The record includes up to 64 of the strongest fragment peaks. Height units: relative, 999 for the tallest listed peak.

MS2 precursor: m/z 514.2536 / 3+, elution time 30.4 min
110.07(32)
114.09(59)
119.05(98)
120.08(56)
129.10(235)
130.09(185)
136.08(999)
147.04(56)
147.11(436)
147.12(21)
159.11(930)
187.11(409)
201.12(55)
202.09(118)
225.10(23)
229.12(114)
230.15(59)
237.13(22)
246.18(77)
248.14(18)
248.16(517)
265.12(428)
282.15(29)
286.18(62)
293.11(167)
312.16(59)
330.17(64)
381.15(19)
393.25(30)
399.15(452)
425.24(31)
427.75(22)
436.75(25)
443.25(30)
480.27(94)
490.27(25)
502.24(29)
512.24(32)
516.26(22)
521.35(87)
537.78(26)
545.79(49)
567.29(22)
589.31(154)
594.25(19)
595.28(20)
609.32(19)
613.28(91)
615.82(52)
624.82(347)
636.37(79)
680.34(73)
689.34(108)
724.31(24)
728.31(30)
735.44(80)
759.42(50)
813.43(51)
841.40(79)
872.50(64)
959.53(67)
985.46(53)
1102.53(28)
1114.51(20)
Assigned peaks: 147.11 y1; 246.18 y2; 393.25 y3; 521.35 y4; 636.37 y5; 735.44 y6; 872.50 y7; 436.75 y7^2+; 959.53 y8; 480.27 y8^2+; 545.79 y9^2+; 589.31 y10^2+; 624.82 y11^2+; 689.34 y12^2+; 293.11 b2; 129.10 y1-H2O; 130.09 y1-NH3; 427.75 y7-H2O^2+; 615.82 y11-H2O^2+; 680.34 y12-H2O^2+; 265.12 a2; 225.10 int SH; 237.13 int HV; 110.07 immonium H; 120.08 immonium F; 136.08 immonium Y
Candidate: YEASMSHVDKFVK (confident, 99%)
Error: -0.1 ppm | Intensity explained: 51% | Bonds covered: 12 of 12 | Precursor neutral mass: 1539.739 Da | Order taken from the database: none

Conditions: Organism of origin: Homo sapiens. Fragmentation used: HCD.